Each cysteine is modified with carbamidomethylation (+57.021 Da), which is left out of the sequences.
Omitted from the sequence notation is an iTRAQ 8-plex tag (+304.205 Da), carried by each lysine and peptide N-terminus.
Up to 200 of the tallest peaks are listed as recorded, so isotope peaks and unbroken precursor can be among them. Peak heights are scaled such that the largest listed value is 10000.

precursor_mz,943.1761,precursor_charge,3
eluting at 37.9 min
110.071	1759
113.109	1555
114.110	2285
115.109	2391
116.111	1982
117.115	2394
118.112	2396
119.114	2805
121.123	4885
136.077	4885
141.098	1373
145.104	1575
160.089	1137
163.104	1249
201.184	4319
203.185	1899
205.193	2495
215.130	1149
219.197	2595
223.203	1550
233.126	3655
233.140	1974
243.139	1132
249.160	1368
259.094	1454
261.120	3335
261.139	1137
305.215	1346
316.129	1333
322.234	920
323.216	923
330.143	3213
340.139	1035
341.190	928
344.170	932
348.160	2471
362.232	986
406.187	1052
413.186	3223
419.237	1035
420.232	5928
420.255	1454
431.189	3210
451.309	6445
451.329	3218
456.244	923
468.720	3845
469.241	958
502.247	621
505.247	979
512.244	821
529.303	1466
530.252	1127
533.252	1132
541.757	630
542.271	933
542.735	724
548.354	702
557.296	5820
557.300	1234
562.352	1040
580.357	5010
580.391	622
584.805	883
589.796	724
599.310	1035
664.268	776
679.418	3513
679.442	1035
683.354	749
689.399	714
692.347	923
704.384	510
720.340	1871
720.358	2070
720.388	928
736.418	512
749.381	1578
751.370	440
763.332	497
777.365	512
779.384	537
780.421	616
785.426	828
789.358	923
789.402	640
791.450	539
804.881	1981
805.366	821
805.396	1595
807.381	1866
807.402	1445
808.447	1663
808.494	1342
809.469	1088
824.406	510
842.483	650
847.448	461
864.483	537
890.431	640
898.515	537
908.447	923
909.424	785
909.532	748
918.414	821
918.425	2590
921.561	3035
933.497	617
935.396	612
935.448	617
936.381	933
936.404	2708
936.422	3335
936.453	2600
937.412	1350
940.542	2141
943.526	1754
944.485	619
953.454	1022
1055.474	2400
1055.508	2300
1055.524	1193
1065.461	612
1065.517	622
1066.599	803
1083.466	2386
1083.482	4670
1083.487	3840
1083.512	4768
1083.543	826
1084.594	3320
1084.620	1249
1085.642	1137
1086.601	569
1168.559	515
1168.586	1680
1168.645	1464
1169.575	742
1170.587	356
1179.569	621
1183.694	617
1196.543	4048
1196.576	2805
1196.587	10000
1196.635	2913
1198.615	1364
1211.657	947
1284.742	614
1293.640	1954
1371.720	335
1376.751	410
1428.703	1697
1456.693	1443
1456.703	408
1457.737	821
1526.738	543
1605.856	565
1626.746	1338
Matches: {"DHYSEFLPYSTVYLEVEK": "almost certain"}
Elemental formula: C118[13C]14H195N27[15N]2O39 | Calculated monoisotopic mass: 2826.4577 Da | Cleavages seen: 16 of 17 | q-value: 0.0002 | Protein match: Uncharacterized protein (Ahy_B03g064011, A0A444ZYG1) | Location: 229-246 | Residues whose order the peaks leave open: L14-E15
Marked peaks:
- b7, 1196.587
- y1, 451.309
- b1, 420.232
- y2, 580.357
- reporter ion, 121.123
- imm Y, 136.077
- b6, 1083.512
- b5++, 468.720
- y3, 679.418
- b5, 936.422
- y5, 921.561
- reporter ion, 119.114
- b5-H2O, 918.425
- reporter ion, 118.112
- reporter ion, 117.115
- reporter ion, 115.109
- a6, 1055.508
- reporter ion, 114.110
- b3, 720.358
- reporter ion, 116.111
- b8, 1293.640
- imm H, 110.071
- a9, 1428.703
- a7, 1168.586
- reporter ion, 113.109
- a2, 529.303
- b4, 807.402
- b9, 1456.693
- tag ion, 305.215
- b11-H2O, 1626.746
- y6, 1084.620
- b2, 557.300
- b6-H2O++, 533.252
- y2-H2O, 562.352
- y6-H2O, 1066.599
- b7-H2O++, 589.796
- y7, 1183.694
- y8, 1284.742
- y4-NH3, 791.450
- y12-NH3++, 864.483

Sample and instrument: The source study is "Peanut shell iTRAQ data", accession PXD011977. The material is from Arachis hypogaea. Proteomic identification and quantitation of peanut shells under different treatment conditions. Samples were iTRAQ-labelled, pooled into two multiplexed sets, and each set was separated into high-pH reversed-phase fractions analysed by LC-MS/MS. Sample details: run type: fraction series; material: shell; extract: high-pH reversed-phase peptide fraction; itraq channels: mixed treatment conditions. Protease: trypsin. For these measurements the instrument was TripleTOF 5600.